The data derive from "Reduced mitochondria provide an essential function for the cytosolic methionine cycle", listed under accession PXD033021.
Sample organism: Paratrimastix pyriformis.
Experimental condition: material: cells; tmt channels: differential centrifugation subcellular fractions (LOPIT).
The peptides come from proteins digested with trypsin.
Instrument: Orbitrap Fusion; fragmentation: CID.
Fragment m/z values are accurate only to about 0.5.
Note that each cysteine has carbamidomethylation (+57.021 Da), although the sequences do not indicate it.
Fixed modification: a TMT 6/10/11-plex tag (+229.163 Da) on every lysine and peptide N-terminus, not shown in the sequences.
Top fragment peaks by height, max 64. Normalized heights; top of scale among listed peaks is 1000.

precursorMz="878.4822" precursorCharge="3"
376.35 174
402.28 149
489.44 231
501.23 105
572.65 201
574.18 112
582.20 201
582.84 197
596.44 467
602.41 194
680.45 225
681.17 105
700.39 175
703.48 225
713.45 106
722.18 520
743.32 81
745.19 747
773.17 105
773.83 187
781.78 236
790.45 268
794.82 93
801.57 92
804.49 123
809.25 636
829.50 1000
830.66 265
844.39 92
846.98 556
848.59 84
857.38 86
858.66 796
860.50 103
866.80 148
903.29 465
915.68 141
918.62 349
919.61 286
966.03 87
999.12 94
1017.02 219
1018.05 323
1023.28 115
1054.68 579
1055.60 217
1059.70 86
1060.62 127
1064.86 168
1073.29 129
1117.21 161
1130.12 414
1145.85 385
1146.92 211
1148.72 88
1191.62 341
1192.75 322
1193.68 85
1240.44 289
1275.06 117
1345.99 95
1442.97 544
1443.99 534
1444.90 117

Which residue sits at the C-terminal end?
K (lysine).

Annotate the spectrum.
- 376.35: y1+
- 402.28: b2+
- 489.44: y2+
- 501.23: b3+
- 596.44: b9++
- 602.41: y3+
- 680.45: b11++
- 700.39: b5+
- 703.48: y4+
- 722.18: y12++
- 745.19: b12++ or y19+++
- 773.83: b13++
- 790.45: y13++
- 804.49: y5+
- 809.25: b14++
- 829.50: b6+
- 830.66: b6+ isotope
- 858.66: b15++
- 903.29: y15++
- 915.68: b16++
- 918.62: y6+
- 966.03: b17++
- 1054.68: b8+
- 1055.60: b8+ isotope
- 1073.29: b19++
- 1145.85: y9+
- 1146.92: y9+ isotope
- 1191.62: b9+
- 1192.75: b9+ isotope
- 1345.99: y11+
- 1442.97: y12+
- 1443.99: y12+ isotope

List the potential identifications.
GDVAQEPQHPAEGAVNTTLLK
Chance of being right: 99%

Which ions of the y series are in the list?
y1, y2, y3, y4, y5, y6, y9, y11, y12, y13 and y15.